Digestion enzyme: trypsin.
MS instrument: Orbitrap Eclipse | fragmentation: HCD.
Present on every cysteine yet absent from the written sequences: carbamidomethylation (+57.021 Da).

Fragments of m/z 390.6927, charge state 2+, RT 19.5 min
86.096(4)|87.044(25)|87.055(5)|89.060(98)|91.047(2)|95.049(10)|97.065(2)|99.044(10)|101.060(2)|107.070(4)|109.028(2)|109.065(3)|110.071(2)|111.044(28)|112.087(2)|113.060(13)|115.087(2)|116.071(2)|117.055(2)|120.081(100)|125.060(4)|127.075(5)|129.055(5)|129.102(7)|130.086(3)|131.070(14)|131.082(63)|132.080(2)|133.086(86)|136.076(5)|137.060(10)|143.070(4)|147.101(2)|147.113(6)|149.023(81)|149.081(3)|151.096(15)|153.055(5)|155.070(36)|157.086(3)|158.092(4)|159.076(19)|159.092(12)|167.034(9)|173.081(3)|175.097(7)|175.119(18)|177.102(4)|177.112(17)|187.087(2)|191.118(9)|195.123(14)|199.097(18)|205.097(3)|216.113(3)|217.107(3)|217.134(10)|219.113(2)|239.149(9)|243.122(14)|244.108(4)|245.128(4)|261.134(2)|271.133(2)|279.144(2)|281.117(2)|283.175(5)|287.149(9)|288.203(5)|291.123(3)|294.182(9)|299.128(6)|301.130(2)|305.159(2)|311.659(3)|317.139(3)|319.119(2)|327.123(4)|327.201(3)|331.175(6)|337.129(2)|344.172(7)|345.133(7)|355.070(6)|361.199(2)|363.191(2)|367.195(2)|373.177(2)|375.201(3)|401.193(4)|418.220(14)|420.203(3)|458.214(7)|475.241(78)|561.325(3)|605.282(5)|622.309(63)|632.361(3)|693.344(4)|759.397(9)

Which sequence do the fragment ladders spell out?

In neutral form, the 2+ precursor at m/z 390.6927 has a mass of 779.371 Da.

y series, read from the C-terminus, beginning at water plus a proton (19.018):
y1 175.119: +156.101 = R
y2 361.199: +186.080 = W
y3 418.220: +57.021 = G
y4 475.241: +57.021 = G
y5 622.309: +147.068 = F
y6 693.344: +71.035 = A
End of the y ladder to MH+: 87.03 = S

The peptide matched here is SAFGGWR; its mass is calculated as 779.371 Da.

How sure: very strong
Identified fragments: 112.087 Imm-R-NH3, 120.081 Imm-F, 131.082 a2, 158.092 y1-NH3, 159.076 b2, 159.092 Imm-W, 175.119 y1, 301.130 int. GGW, 311.659 y5++, 344.172 y2-NH3, 361.199 y2, 401.193 y3-NH3, 418.220 y3, 458.214 y4-NH3, 475.241 y4, 605.282 y5-NH3, 622.309 y5, 693.344 y6